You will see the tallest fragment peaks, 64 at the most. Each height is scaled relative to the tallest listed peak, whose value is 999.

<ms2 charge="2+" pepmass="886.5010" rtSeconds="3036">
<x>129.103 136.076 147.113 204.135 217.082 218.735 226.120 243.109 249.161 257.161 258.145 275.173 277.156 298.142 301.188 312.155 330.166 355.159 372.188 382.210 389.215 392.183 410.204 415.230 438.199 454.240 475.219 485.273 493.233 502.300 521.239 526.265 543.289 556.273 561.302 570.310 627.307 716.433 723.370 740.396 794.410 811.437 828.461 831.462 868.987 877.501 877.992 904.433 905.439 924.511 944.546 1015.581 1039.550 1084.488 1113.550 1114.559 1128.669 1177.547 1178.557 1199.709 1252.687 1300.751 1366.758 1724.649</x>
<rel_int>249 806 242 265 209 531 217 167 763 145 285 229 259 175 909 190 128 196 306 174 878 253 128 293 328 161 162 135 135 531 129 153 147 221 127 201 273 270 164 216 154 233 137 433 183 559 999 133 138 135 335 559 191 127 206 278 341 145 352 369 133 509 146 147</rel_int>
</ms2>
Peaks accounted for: y1 at 147.113, y2 at 275.173, y3 at 389.215, y4 at 502.300, y6 at 716.433, y7 at 831.462, y8 at 944.546, y9 at 1015.581, y10 at 1128.669, y11 at 1199.709, y12 at 1300.751, b8 at 828.461, y1-H2O at 129.103, y2-H2O at 257.161, y2-NH3 at 258.145, y3-NH3 at 372.188, y4-NH3 at 485.273, b4-H2O at 454.240, b5-NH3 at 556.273, b6-NH3 at 627.307, b7-NH3 at 740.396, b8-NH3 at 811.437, b9-NH3 at 924.511, b10-NH3 at 1039.550, b11-H2O++ at 570.310, b12-H2O at 1252.687, b13-NH3 at 1366.758, precursor-H2O++ at 877.501, precursor-NH3++ at 877.992, internal-DT at 217.082, internal-NQ at 243.109, internal-IDT-H2O at 312.155, internal-IDT at 330.166, internal-GK[Carbamidomethyl]TA at 415.230
Sequences that fit:
1. QTGK[Carbamidomethyl]TALAIDTIINQK (0.70)
2. something else (0.30)

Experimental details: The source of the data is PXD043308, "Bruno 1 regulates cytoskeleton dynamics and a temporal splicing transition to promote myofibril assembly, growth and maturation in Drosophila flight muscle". The sample was obtained from Drosophila melanogaster. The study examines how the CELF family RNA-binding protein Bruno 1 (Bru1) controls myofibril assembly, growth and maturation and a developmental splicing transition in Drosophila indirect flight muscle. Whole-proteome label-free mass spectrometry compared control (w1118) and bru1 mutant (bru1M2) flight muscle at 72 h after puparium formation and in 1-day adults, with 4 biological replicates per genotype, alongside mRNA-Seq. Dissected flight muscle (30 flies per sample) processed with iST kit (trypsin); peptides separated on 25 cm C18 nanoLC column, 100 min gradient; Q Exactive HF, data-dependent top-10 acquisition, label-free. Sample conditions: material: flight muscle. Protease used: trypsin. The spectra come from Q Exactive HF, and fragmentation was by HCD.